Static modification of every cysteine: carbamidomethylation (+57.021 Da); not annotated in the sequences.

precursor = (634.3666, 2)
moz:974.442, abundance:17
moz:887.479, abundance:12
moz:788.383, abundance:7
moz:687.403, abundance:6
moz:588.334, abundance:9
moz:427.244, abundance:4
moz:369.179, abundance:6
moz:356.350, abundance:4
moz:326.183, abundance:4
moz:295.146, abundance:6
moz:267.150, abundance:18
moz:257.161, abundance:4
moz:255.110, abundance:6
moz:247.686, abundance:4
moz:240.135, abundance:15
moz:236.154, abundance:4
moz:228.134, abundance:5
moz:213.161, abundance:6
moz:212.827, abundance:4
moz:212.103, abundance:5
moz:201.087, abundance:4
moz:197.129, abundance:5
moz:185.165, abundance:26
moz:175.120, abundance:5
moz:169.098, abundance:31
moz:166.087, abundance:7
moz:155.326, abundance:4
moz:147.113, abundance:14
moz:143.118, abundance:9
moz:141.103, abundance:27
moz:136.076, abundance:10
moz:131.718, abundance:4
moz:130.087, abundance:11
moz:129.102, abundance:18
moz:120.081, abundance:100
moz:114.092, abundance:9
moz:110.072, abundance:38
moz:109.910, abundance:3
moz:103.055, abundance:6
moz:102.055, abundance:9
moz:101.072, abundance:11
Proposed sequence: LVPAAEVLAEQK (prob. 90%)
Elemental formula: C57H98N14O18
Share of listed intensity explained: 26%
Cleavages seen: 5 of 11
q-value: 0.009
Organism: Cupriavidus necator
Observed mass: 1266.719 Da
Order not shown by the fragments: L1-V2, P3-A4, A5-E6, L8-Q11
Peak identities: imm Q = 101.072, imm E = 102.055, y1-H2O = 129.102, y1-NH3 = 130.087, y1 = 147.113, a2 = 185.165, b2 = 213.161, y2-H2O = 257.161, y5 = 588.334, y6 = 687.403, y8 = 887.479

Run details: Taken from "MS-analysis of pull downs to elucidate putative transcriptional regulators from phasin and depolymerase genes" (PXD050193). Sample species: Cupriavidus necator H16. Sample conditions: strain: Re2058/pCB113 (derived from H16); material: promoter pull-down eluate from crude protein extract; medium: mineral salts medium with canola oil and urea; treatment: promoter DNA pull-down. The peptides result from digestion with trypsin. The spectra were recorded on Q Exactive HF. These are deconvoluted peaks, so an ion of higher charge, the precursor included, can appear at its 1+ m/z.